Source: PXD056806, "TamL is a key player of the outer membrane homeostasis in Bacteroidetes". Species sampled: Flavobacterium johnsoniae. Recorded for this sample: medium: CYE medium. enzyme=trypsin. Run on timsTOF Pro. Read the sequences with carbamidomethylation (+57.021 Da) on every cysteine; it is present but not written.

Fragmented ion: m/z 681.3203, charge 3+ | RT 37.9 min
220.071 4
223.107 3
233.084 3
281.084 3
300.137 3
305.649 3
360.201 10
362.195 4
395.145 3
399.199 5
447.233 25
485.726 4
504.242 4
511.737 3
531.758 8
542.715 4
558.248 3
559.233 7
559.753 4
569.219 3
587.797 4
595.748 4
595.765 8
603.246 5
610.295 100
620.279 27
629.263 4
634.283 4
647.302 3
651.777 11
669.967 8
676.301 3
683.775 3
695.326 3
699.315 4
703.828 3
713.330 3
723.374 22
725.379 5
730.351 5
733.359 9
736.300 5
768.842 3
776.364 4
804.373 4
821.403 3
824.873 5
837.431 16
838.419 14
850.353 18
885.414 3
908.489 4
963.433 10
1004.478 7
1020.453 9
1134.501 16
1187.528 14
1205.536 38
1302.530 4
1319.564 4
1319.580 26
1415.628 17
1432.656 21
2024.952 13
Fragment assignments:
- a2, 223.11
- y5^2+, 305.65
- y3, 360.20
- y6^2+, 362.20
- internal-NLGN, 399.20
- y4, 447.23
- y10-17^2+, 531.76
- b10-17^2+, 559.23
- y11-18^2+, 587.80
- y5, 610.30
- b12-17^2+, 651.78
- y6, 723.37
- b6, 736.30
- y7, 837.43
- b7, 850.35
- b8, 963.43
- y9-18, 1004.48
- b9, 1020.45
- b10, 1134.50
- b11-18, 1187.53
- b11, 1205.54
- b12-17, 1302.53
- b12, 1319.58
- b13-17, 1415.63
- b13, 1432.66
Sequence: SYYHNANLGNANIYSANR
Match probability: 0.99
Next best: -
Modified residues: none
Formula: C88H128N28O29
Calculated monoisotopic mass: 2040.9402 Da
Precursor mass error: -0.6 ppm
Bonds covered: 10 of 17
Specificity: one end was not made by the enzyme